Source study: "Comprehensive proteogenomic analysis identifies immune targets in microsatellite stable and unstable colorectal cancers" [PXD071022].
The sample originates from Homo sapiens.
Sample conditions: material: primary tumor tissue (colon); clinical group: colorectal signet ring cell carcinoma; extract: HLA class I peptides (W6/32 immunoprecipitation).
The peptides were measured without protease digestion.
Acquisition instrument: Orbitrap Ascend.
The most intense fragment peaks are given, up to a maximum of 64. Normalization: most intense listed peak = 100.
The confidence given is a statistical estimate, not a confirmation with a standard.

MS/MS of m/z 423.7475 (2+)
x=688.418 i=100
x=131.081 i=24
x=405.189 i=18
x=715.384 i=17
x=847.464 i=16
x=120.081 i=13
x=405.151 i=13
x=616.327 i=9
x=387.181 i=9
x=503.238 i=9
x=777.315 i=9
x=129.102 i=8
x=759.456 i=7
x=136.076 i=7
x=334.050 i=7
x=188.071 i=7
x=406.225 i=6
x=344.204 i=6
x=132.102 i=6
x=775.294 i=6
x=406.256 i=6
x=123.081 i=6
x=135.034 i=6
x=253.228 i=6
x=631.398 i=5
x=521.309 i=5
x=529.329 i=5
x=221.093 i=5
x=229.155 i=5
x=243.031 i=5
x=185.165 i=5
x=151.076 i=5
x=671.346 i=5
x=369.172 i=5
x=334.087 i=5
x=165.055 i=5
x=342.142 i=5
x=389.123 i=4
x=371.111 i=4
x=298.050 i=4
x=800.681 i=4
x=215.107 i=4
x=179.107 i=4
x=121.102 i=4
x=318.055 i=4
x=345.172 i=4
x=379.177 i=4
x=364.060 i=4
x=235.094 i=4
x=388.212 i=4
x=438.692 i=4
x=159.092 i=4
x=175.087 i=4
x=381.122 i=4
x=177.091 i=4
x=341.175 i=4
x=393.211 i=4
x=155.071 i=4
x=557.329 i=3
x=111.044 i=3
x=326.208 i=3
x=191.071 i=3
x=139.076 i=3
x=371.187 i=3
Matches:
1. SAGMRLVL [99%]
Calculated monoisotopic mass: 845.4793 Da | Mass error: +1.3 ppm | Intensity explained: 37% | Bond coverage: 6 of 7
Assigned peaks: 132.102 (y1); 631.398 (y5); 688.418 (y6); 759.456 (y7); 503.238 (b5); 616.327 (b6); 715.384 (b7); 131.081 (a2); 345.172 (internal GMR)